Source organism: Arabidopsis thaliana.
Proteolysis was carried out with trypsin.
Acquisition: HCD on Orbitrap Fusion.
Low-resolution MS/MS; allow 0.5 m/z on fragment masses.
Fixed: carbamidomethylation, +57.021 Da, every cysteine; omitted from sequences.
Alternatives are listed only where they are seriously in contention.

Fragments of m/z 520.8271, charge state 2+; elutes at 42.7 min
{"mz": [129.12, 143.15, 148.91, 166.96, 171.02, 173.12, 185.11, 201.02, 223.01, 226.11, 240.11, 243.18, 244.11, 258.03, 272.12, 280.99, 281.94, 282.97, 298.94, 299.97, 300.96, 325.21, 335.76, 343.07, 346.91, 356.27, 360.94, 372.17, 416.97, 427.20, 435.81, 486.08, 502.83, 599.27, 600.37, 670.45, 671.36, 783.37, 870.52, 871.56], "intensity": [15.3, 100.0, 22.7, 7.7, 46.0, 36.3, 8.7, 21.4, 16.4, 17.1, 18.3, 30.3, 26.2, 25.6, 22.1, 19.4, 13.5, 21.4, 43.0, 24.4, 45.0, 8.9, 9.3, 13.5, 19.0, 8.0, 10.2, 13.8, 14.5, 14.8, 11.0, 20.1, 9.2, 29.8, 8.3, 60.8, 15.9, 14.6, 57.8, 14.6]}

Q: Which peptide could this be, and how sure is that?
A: AVSLALNKPK (99%)

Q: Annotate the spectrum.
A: {"143.15": "a2", "670.45": "y6", "870.52": "y8", "171.02": "b2", "599.27": "y5", "244.11": "y2", "258.03": "b3", "486.08": "y4", "240.11": "b3-H2O", "226.11": "y2-H2O", "671.36": "y6 isotope", "129.12": "y1-H2O", "871.56": "y8 isotope", "783.37": "y7", "372.17": "y3", "343.07": "a4", "435.81": "y8++", "335.76": "y6++", "600.37": "y5 isotope"}

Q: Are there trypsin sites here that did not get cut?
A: No site was missed.

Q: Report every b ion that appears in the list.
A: b2 and b3.

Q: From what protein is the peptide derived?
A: Probable UDP-N-acetylglucosamine--peptide N-acetylglucosaminyltransferase SEC (SEC, Q9M8Y0), residues 908 to 917; the same sequence is also encoded elsewhere (other genes: 3).